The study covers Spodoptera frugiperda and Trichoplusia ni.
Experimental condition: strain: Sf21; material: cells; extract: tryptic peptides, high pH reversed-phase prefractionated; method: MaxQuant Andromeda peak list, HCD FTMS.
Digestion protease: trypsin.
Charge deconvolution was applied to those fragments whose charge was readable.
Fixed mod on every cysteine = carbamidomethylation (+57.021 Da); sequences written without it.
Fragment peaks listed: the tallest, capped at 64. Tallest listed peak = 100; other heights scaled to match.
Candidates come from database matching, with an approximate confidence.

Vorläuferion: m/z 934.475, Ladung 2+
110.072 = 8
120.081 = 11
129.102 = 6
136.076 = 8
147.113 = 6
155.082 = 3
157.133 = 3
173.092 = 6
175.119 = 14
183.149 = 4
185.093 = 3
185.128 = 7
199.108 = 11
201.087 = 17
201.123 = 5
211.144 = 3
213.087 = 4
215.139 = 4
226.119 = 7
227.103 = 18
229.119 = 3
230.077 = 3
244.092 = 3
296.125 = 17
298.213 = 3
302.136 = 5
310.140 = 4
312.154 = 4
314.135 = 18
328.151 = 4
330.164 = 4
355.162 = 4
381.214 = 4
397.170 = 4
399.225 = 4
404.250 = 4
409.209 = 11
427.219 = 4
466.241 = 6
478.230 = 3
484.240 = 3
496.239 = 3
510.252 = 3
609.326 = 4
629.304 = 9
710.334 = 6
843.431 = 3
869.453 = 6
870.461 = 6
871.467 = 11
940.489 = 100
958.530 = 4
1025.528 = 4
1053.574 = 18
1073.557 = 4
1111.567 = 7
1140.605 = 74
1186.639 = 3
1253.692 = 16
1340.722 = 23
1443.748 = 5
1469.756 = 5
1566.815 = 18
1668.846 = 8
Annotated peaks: 940.489 y8; 1140.605 y10; 1340.722 y12; 1566.815 y14; 314.135 int. PES; 227.103 int. PE; 1053.574 y9; 296.125 int. PES-18; 201.087 b2; 1253.692 y11; 175.119 y1; 199.108 int. TP; 629.304 y5; 136.076 immonium Y; 710.334 b7-18; 466.241 y4; 173.092 a2; 201.123 int. SI; 302.136 b3; 1469.756 y13; 427.219 int. PESI; 399.225 int. SLPT; 310.140 int. ETP-18; 215.139 int. TI; 330.164 int. ESI; 328.151 int. ETP; 312.154 int. ESI-18; 183.149 int. LP-28; 843.431 y7; 211.144 int. LP
Interpretation: AETPESISLPTIYYGAR - 0.99
Chemical formula: C84H130N20O28
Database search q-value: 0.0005